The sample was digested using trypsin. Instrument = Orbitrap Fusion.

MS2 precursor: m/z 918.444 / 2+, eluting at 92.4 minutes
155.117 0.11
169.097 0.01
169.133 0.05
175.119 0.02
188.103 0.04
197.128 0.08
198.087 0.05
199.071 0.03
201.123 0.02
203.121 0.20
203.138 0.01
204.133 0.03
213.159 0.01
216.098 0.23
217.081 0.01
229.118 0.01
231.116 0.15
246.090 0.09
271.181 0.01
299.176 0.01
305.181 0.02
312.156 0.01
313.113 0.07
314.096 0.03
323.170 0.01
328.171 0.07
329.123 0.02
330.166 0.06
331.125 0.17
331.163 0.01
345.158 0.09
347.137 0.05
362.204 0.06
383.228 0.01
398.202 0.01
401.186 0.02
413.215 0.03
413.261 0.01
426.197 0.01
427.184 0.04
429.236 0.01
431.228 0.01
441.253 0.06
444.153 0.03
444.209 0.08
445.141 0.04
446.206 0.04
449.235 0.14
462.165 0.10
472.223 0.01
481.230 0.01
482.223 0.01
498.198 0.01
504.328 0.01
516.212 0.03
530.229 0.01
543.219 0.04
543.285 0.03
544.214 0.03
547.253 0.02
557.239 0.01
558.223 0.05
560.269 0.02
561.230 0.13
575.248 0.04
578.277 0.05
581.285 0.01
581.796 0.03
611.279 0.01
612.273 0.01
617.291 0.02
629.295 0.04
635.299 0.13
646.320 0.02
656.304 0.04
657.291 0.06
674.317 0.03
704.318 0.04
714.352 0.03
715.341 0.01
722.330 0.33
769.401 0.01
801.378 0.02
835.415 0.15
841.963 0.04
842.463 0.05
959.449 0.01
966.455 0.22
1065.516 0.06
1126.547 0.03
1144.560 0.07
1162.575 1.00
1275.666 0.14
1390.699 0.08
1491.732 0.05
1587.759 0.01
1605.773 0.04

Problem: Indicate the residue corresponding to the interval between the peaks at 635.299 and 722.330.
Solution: The observed gap, 87.031, agrees with the residue mass of serine (S), 87.032.

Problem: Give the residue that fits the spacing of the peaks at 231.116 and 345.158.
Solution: The difference is 114.042, which corresponds to asparagine (N), residue mass 114.043.

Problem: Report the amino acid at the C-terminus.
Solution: Lysine, i.e. K.

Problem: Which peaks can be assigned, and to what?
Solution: int. PV-CO (169.13); int. NT-CO (188.10); int. PV (197.13); int. NT-H2O (198.09); int. TD-H2O (199.07); int. IS (201.12); a2+ (203.12); y2+ (204.13); int. NT (216.10); int. TD (217.08); int. DL (229.12); b2+ (231.12); int. MN (246.09); y3+ (305.18); int. TDL-H2O (312.16); int. NTD-H2O (313.11); int. PVM (328.17); int. TDL (330.17); int. NTD (331.13); b3+ (345.16); int. MNT (347.14); y4+ (362.20); y5-H2O+ (431.23); int. LPVM (441.25); int. NTDL (444.21); b4+ (446.21); y5+ (449.24); int. MNTD (462.17); b5-H2O+ (543.22); y6-H2O+ (560.27); b5+ (561.23); y6+ (578.28); y12++ (581.80); y7-H2O+ (617.29); y7+ (635.30); a6+ (646.32); b6-H2O+ (656.30); b6-NH3+ (657.29); b6+ (674.32); y8-H2O+ (704.32); y8+ (722.33); y9+ (835.42); y10+ (966.46); y11+ (1065.52); y12-H2O+ (1144.56); y12+ (1162.58); y13+ (1275.67); y15+ (1491.73); y16-H2O+ (1587.76); y16+ (1605.77)

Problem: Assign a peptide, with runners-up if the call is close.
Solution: VMNTDLPVMISGESGTGK, very strong, 99%

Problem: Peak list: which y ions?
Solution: y2, y3, y4, y5, y6, y7, y8, y9, y10, y11, y12, y13, y15 and y16.

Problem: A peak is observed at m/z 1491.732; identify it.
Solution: What appears at m/z 1491.732 is y15+, namely the last 15 residues (TDLPVMISGESGTGK), charge 1+.

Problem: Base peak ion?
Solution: At m/z 1162.575: y12+, corresponding to the last 12 residues (PVMISGESGTGK), charge 1+.